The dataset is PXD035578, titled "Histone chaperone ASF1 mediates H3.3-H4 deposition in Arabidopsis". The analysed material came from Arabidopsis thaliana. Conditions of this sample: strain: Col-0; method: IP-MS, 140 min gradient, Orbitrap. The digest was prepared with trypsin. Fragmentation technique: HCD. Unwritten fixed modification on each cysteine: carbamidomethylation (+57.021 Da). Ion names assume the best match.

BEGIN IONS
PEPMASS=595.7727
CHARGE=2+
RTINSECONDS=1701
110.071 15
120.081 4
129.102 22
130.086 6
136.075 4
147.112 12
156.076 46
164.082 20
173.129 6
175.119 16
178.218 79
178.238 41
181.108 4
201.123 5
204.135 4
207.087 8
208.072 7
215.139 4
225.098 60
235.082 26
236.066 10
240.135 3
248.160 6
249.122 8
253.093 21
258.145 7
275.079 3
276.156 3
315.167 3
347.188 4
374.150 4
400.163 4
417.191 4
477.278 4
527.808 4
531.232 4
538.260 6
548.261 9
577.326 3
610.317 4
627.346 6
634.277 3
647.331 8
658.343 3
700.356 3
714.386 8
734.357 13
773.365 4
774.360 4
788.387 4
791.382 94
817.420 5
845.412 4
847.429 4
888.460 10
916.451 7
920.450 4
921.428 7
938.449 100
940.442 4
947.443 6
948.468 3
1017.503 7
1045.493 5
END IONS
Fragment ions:
* 175.119 = y1 +R
* 548.261 = y4 +NCV
* 647.331 = y5 +V
* 734.357 = y6 +S
* 791.382 = y7 +G
* 938.449 = y8 +F
* 538.260 = y9++ +H
* 253.093 = b2 +DH
* 400.163 = b3 +F
* 417.191 = y3-NH3
* 531.232 = y4-NH3
* 773.365 = y7-H2O
* 774.360 = y7-NH3
* 921.428 = y8-NH3
* 235.082 = b2-H2O
* 225.098 = a2
* 275.079 = internal NC
* 374.150 = internal VNC
* 110.071 = imm. H
* 120.081 = imm. F
Shortlist:
- DHFGSVNCVR, probability 99%
Modified residues: only the fixed ones | Monoisotopic mass: 1189.5298 Da | Precursor mass error: +0.8 ppm | Explained intensity: 50% | Backbone bonds with an ion: 7 of 9 | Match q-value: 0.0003